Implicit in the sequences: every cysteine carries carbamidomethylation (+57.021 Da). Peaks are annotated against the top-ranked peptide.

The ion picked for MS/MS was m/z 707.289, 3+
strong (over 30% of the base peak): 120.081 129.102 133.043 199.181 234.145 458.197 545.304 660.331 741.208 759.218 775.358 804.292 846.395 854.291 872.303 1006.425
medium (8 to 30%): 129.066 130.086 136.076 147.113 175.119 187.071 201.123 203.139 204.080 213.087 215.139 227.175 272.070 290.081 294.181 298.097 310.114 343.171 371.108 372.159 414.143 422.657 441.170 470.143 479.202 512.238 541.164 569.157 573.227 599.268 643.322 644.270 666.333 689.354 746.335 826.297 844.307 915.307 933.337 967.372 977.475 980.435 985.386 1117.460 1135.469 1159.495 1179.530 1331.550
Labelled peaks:
| m/z | ion |
|---|---|
| 203.139 | y2 +LA |
| 545.304 | y5 +RAD |
| 660.331 | y6 +D |
| 775.358 | y7 +D |
| 846.395 | y8 +A |
| 1006.425 | y9 +C |
| 1135.469 | y10 +E |
| 290.081 | b2 +EC |
| 759.218 | b6 |
| 872.303 | b7 +L |
| 985.386 | b8 +L |
| 1117.460 | y10-18 |
| 272.070 | b2-18 |
| 569.157 | b4-18 |
| 741.208 | b6-18 |
| 371.108 | b6-18(2+) |
| 854.291 | b7-18 |
| 967.372 | b8-18 |
| 844.307 | a7 |
| 187.071 | AD internal |
| 199.181 | LL-28 internal |
| 227.175 | LL internal |
| 298.097 | CH internal |
| 310.114 | HGD internal |
| 343.171 | DRA internal |
| 458.197 | ADDR internal |
| 470.143 | CHGD internal |
| 133.043 | immonium C(cam) |
Rank 1: ECCHGDLLECADDRADLA [0.99]
Mods: only the fixed ones
Molecular formula: C82H130N26O34S3
Share of listed intensity explained: 59%
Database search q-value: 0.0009
Precursor neutral mass: 2118.845 Da
Termini: one end was not made by the enzyme
Stretches of unproven order: E1-C2, C3-D6, R14-D16, L17-A18

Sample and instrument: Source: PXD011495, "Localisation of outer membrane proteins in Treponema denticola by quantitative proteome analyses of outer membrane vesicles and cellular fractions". Sample source (organism): Treponema denticola ATCC 35405. Sample details: strain: ATCC 35405. Digest: trypsin. The data come from Q Exactive.